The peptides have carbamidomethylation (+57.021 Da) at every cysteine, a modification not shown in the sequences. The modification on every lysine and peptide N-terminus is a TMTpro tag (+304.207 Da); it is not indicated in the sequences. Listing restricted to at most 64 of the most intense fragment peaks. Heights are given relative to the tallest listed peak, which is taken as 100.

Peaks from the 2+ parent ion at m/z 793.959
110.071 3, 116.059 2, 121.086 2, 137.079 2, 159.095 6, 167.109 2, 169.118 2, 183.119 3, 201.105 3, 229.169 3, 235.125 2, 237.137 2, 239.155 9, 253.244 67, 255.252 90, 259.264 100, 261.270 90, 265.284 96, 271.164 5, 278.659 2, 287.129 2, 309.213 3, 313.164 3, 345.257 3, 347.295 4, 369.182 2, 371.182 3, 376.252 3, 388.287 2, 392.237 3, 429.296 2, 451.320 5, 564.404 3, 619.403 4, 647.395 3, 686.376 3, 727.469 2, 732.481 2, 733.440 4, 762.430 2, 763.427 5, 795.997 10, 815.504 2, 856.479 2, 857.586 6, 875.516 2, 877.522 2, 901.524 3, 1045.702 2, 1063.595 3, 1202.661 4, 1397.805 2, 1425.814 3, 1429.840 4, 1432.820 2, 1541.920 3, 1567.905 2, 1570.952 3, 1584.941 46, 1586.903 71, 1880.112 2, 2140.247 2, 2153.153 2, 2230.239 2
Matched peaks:
- 451.320: y1 +K
- 564.404: y2 +L
- 727.469: y3 +Y
- 901.524: y5 +SS
- 686.376: b3 +SFF
- 1586.903: prec
Best match: SFFSSYLK (90%)
Modifications: only the fixed ones | Formula: C64[13C]14H117N11[15N]4O19 | Share of listed intensity explained: 12% | Cleavages seen: 4 of 7 | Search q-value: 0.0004 | Protein match: Sulfhydryl oxidase (Qsox2, A0A8C2MNR9) | Protein's organism: Cricetulus griseus | Observed mass: 1585.903 Da

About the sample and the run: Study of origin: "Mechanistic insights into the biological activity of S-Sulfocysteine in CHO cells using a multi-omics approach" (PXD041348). The sample analysed here came from Cricetulus griseus. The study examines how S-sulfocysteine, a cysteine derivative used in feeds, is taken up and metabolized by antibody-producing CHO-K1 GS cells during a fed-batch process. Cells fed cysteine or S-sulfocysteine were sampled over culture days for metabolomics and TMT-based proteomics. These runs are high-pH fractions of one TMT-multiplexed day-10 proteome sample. Cleavage enzyme: trypsin. The instrument used was timsTOF Pro.